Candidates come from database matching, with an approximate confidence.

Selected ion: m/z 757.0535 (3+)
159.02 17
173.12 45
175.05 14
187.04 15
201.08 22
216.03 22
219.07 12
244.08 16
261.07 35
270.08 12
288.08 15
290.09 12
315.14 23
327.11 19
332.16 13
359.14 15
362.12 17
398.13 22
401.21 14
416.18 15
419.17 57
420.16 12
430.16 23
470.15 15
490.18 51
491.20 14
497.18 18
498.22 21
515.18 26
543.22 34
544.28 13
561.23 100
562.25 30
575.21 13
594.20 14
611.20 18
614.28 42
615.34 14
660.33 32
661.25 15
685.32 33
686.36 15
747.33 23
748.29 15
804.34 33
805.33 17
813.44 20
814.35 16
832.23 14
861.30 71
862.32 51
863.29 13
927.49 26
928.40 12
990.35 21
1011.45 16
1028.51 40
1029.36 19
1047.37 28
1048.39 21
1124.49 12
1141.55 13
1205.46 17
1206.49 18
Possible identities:
1) SLTNVLFAAFGTGEGGSVAAGTGGK: 0.99
Modifications: none | Elemental formula: C99H157N27O34 | Theoretical neutral mass: 2268.1386 Da | Precursor mass error: +0.0 ppm | Matched intensity: 61% | Backbone bonds with an ion: 16 of 24 | Source protein: NAD(P) transhydrogenase subunit beta (Tery_4703, Q10VQ8) | Species: Trichodesmium erythraeum | Observed mass: 2268.139 Da
Peak identities: a2 at 173.12 | y2-17 at 187.04 | b2 at 201.08 | y3-17 at 244.08 | y3 at 261.07 | y4 at 362.12 | b4-18 at 398.13 | b4 at 416.18 | y5 at 419.17 | y5 iso1 at 420.16 | y6 at 490.18 | y6 iso1 at 491.20 | b5-18 at 497.18 | b5-17 at 498.22 | b5 at 515.18 | y7-18 at 543.22 | y7-18 iso1 at 544.28 | y7 at 561.23 | y7 iso1 at 562.25 | y14^2 at 575.21 | y8 at 660.33 | y8 iso1 at 661.25 | y9 at 747.33 | y10 at 804.34 | y11 at 861.30 | y11 iso1 at 862.32 | y21^2 at 927.49 | y12 at 990.35 | y13 at 1047.37 | y13 iso1 at 1048.39 | y15 at 1205.46

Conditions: Species sampled: Trichodesmium erythraeum IMS101. Experimental condition: strain: IMS101. Proteins were subjected to digestion with trypsin. The instrument in this experiment was Orbitrap Fusion. Fragment tolerance: 0.5 m/z.